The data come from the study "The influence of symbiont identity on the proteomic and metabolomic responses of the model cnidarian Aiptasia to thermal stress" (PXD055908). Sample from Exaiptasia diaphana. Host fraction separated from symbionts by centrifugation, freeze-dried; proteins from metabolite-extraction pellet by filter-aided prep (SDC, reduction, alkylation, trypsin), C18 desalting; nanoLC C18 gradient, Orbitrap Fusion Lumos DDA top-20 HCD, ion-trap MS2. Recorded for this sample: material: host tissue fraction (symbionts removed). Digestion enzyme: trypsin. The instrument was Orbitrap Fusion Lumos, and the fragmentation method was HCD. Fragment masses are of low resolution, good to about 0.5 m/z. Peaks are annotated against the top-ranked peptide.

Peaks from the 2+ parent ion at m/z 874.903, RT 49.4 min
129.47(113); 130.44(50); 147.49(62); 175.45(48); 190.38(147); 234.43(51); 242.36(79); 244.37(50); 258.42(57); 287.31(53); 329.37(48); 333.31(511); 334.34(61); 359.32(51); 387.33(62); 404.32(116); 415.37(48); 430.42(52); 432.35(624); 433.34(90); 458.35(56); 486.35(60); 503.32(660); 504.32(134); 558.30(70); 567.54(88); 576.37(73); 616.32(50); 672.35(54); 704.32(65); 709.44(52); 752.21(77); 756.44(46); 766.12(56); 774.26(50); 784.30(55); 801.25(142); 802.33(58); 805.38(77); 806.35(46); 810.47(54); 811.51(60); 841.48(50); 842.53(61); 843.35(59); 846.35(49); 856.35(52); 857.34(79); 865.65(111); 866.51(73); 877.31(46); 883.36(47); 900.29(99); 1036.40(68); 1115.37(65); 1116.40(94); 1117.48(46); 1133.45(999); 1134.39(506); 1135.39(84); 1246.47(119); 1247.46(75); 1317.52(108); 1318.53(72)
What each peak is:
y3+	333.31
a3+	404.32
b3+	432.35
b3+ M+1	433.34
b4+	503.32
b4+ M+1	504.32
y10++	567.54
y5+	576.37
b5+	616.32
y6+	704.32
y7+	805.38
y7+ M+1	806.35
prec-H2O++	865.65
y9+	1036.40
y10+	1133.45
y10+ M+1	1134.39
y11+	1246.47
y11+ M+1	1247.46
y12+	1317.52
y12+ M+1	1318.53
Proposed peptide: (+57.02)-C(+57.02)DVALPC(+57.02)ATQNEVSK, tentative, 60%; or C(+57.02)D(+57.02)VALPC(+57.02)ATQNEVSK, speculative, 25%
Species: Exaiptasia diaphana